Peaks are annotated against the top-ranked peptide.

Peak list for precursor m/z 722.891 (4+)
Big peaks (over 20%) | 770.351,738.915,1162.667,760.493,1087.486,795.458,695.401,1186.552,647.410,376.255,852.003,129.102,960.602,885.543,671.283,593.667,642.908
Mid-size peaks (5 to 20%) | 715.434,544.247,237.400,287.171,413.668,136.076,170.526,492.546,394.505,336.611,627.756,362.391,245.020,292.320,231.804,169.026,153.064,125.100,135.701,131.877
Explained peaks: 129.102 y1-H2O+, 136.076 Imm-Y, 376.255 y3+, 544.247 b10++, 647.410 y6+, 671.283 b6+, 695.401 y14++, 738.915 y15++, 760.493 y7+, 770.351 b7+, 795.458 y16++, 852.003 y17++, 960.602 y9+, 1087.486 b10+, 1162.667 y11+, 1186.552 b11+
Plausible peptides:
  SHLMSDVPYGVLLSGGLDSSIISAITKK: 0.90
Modifications: none
Backbone bonds with an ion: 12 of 27
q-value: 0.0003
Source protein: Asparagine synthetase B [glutamine-hydrolyzing] (asnB, P22106)
Location: 222-249
Organism: Escherichia coli
Observed mass: 2887.535 Da

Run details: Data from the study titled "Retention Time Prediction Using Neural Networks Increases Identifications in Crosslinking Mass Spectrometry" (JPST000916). Sample organism: Escherichia coli. The study develops a neural network (xiRT) to predict chromatographic retention times of crosslinked peptides and uses them to rescore crosslink identifications. Data come from a DSS-crosslinked E. coli lysate separated by SEC, SCX, hSAX and reversed-phase chromatography, and from a crosslinked Fanconi anaemia monoubiquitin ligase complex separated by SCX and reversed phase. Sample details: material: Fanconi anaemia monoubiquitin ligase complex; extract: SCX fractionation; fraction: SCX 25 to 28. Proteolysis was carried out with trypsin. The mass spectrometer used for acquisition was Q Exactive.